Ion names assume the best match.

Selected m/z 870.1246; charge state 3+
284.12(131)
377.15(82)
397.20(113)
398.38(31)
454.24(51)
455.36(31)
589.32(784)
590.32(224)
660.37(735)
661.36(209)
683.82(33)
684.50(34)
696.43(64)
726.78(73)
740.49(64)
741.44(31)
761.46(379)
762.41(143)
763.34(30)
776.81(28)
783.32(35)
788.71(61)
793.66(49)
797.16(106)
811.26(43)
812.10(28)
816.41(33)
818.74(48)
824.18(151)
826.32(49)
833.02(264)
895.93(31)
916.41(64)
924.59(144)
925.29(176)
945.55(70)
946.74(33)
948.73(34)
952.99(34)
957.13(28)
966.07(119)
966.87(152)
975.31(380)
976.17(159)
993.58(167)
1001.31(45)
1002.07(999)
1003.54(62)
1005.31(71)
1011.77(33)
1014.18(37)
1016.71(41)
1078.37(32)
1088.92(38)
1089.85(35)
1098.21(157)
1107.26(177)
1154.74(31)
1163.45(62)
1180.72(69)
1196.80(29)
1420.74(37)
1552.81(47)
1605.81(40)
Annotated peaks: 377.15 [y3 +TTR]; 589.32 [y5 +PD]; 660.37 [y6 +A]; 761.46 [y7 +T]; 945.55 [y9 +AL]; 1016.71 [y10 +A]; 957.13 [y18^2+]; 1014.18 [y19^2+ +N]; 1078.37 [y20^2+ +Q]; 284.12 [b3 +[Acetyl]-AVA]; 397.20 [b4 +L]; 454.24 [b5 +G]; 696.43 [b7 +QN]; 811.26 [b8 +D]; 1180.72 [b11 +QQL]; 683.82 [b13^2+ +GE]; 740.49 [b14^2+ +I]; 797.16 [b15^2+ +L]; 924.59 [b18^2+ +AAL]; 975.31 [b19^2+ +T]; 966.07 [b19-18^2+]; 398.38 [b4 13C]; 590.32 [y5 13C]; 661.36 [y6 13C]; 762.41 [y7 13C]; 812.10 [b8 13C]; 946.74 [y9 13C]
Putative peptide: [Acetyl]-AVALGQNDQQLGEILAALTAPDTTR, 99%
PTMs: acetylation on the N-terminus; Chemical formula: C111H186N32O40; Error: +0.6 ppm; Bond coverage: 15 of 24; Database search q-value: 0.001; Protein match: Importin N-terminal domain-containing protein (PCAL00307_LOCUS11484, A0A7S3ZW75); Position in protein: 2-26; Neutral mass: 2607.352 Da

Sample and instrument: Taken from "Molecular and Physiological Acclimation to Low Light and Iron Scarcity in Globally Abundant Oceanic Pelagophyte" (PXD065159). Sample species: Pelagomonas calceolata. Sample details: strain: CCMP1756; material: cells; medium: Aquil synthetic seawater; mixed conditions: iron replete, deplete and resupply at high and low light, day and night, plus pooled reference; fraction: 10. Proteolysis: trypsin. Spectra were recorded on LTQ Orbitrap Velos using CID fragmentation. The fragment scans are low resolution (about ±0.5 m/z).